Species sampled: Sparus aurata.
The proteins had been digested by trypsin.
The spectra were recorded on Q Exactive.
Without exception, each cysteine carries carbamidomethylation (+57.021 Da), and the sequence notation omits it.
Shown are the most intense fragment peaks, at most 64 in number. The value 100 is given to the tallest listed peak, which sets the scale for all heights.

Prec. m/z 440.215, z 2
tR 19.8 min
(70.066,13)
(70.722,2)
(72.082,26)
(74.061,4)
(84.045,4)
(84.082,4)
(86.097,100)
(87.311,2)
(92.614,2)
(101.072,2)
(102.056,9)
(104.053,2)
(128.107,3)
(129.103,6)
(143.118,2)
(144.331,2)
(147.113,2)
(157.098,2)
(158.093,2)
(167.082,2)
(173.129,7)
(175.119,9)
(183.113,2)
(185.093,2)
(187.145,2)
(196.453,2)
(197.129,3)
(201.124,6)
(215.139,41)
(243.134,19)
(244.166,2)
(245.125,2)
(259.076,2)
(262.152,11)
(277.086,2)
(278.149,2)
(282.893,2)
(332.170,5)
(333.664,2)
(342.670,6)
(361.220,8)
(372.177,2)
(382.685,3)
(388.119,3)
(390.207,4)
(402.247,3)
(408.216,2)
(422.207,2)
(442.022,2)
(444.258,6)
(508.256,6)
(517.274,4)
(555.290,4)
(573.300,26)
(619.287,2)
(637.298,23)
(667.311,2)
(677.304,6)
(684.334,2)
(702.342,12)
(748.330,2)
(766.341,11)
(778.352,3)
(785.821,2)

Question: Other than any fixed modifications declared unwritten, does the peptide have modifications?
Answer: Yep: oxidation on M4.

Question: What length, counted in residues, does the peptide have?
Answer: 7 amino acid residues.

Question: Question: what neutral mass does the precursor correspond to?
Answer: The value is 878.415 Da, the product of (m/z − 1.00728) and 2.

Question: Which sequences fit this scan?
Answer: LEEM[Oxidation]VSR, probability 0.99

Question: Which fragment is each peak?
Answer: 72.08 (V immonium); 84.05 (E-H2O immonium); 86.10 (L/I immonium); 102.06 (E immonium); 104.05 (M immonium); 158.09 (y1-NH3); 175.12 (y1); 215.14 (a2); 243.13 (b2); 245.13 (y2-NH3); 259.08 (int EM[Oxidation]-H2O); 262.15 (y2); 277.09 (int EM[Oxidation]); 361.22 (y3); 372.18 (b3); 408.22 (prec-CH4SO²⁺); 444.26 (y4-CH4SO); 508.26 (y4); 573.30 (y5-CH4SO); 619.29 (y5-H2O); 637.30 (y5); 702.34 (y6-CH4SO); 748.33 (y6-H2O); 766.34 (y6)

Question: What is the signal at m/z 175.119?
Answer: The m/z 175.119 peak is y1, meaning the last residue (R), charge 1+.

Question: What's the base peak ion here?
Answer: m/z 86.097 is assigned as L/I immonium, that is, the immonium ion of leucine or isoleucine.

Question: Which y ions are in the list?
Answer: y1, y2, y3, y4, y5 and y6.

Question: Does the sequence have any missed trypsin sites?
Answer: Zero missed sites.